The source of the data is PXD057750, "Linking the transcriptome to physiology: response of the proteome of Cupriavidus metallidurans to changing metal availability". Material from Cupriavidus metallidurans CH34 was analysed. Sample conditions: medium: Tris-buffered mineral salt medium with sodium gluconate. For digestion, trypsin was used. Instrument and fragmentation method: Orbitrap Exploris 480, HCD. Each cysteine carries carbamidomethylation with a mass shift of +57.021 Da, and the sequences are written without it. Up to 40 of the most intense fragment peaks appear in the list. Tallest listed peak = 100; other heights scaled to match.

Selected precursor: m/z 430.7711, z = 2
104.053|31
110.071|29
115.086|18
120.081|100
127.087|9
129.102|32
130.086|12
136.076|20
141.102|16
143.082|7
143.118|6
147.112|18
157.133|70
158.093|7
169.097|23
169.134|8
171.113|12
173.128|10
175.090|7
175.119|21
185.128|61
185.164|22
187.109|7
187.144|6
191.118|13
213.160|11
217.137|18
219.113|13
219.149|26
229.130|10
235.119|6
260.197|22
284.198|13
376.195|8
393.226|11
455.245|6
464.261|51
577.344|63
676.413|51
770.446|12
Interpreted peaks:
y1 +R 175.119
y3 +FA 393.226
y4 +A 464.261
y5 +L 577.344
y6 +V 676.413
b2 +AL 185.128
b3 +V 284.198
y1-NH3 158.093
y2-NH3 229.130
y3-NH3 376.195
a2 157.133
int. LV-CO 185.164
int. AF-CO 191.118
int. LV 213.160
int. AF 219.113
imm F 120.081
Putative peptide: ALVLAFAR - 99%
Mods: none | Chemical formula: C41H69N11O9 | Mass error: -0.4 ppm | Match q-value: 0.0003 | Organism: Cupriavidus metallidurans | Precursor neutral mass: 859.528 Da | Residues whose order the peaks leave open: A1-L2, F6-A7